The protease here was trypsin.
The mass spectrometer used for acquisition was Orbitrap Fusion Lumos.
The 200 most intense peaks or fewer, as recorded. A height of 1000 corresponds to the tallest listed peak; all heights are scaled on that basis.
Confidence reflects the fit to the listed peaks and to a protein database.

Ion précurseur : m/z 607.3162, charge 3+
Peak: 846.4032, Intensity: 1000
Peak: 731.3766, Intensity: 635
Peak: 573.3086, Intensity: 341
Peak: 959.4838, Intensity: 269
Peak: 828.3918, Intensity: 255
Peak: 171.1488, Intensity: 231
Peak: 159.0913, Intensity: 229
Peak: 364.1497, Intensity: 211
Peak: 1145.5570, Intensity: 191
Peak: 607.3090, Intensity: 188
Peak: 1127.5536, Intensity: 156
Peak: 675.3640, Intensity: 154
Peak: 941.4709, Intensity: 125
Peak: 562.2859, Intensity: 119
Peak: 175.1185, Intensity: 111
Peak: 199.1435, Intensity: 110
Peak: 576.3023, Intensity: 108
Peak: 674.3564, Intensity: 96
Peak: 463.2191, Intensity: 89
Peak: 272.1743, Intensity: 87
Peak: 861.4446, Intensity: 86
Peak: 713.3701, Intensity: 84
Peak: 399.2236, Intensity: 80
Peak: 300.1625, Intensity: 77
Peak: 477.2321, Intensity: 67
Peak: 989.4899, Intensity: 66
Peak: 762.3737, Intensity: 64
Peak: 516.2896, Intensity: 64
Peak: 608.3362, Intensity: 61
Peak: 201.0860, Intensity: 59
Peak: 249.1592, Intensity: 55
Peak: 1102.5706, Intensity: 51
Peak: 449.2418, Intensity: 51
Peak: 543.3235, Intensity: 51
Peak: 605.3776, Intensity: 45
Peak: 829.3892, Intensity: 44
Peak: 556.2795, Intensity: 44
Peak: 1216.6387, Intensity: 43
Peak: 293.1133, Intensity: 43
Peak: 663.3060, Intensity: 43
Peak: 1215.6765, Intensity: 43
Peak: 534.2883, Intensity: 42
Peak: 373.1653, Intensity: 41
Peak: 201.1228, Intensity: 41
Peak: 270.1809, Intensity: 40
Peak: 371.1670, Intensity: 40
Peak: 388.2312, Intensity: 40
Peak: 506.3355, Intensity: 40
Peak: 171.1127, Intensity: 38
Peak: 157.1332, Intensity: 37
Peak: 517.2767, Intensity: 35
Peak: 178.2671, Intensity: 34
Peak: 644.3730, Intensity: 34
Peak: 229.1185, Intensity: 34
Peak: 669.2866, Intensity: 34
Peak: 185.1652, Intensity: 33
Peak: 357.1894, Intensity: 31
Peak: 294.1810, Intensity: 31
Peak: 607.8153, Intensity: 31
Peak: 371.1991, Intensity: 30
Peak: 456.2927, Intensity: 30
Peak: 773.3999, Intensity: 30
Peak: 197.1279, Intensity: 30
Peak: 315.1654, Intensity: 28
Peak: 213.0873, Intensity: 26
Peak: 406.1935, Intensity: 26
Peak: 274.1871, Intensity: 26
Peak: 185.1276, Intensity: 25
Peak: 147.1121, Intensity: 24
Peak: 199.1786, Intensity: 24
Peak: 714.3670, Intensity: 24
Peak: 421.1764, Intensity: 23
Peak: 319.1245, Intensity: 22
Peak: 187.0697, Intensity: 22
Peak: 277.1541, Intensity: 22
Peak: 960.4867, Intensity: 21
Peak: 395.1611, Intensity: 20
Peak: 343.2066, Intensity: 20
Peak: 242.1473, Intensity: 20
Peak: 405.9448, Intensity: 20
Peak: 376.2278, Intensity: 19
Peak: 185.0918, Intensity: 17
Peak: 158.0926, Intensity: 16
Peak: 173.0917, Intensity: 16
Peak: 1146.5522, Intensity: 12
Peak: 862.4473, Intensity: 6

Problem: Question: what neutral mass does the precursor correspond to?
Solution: By the relation M = (m/z − 1.00728) × 3, M is 1818.927 Da.

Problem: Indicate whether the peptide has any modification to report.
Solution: No, none to report.

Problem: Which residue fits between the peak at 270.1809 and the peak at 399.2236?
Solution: Spacing 129.0427 -> glutamate (E), residue mass 129.0426.

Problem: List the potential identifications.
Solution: VVAEYIWIDGTGQNVR
Probability correct: 99%

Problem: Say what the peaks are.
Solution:
- 175.12: y1
- 274.19: y2
- 388.23: y3
- 516.29: y4
- 573.31: y5
- 674.36: y6
- 731.38: y7
- 846.40: y8
- 959.48: y9
- 1145.56: y10
- 199.14: b2
- 270.18: b3
- 399.22: b4
- 562.29: b5
- 675.36: b6
- 861.44: b7
- 158.09: y1-17
- 371.20: y3-17
- 556.28: y5-17
- 713.37: y7-18
- 357.19: y7-18^2+
- 828.39: y8-18
- 941.47: y9-18
- 1127.55: y10-18
- 171.15: a2
- 534.29: a5
- 171.11: int. VA
- 173.09: int. AE-28
- 201.09: int. AE
- 201.12: int. ID-28
- 229.12: int. ID
- 249.16: int. YI-28
- 277.15: int. YI
- 293.11: int. EY
- 364.15: int. AEY
- 406.19: int. EYI
- 463.22: int. VAEY
- 477.23: int. AEYI
- 159.09: imm(W)
- 714.37: y7-18 isotope
- 829.39: y8-18 isotope
- 862.45: b7 isotope
- 960.49: y9 isotope
- 1146.55: y10 isotope
Looks chimeric with: LAAVIHIISEETSLAPR, 3+, precursor 607.35. Ions: b2 185.13, y3 343.21, y4 456.29, y5 543.32, b6 605.38, y6 644.37, y9 989.49, y10 1102.57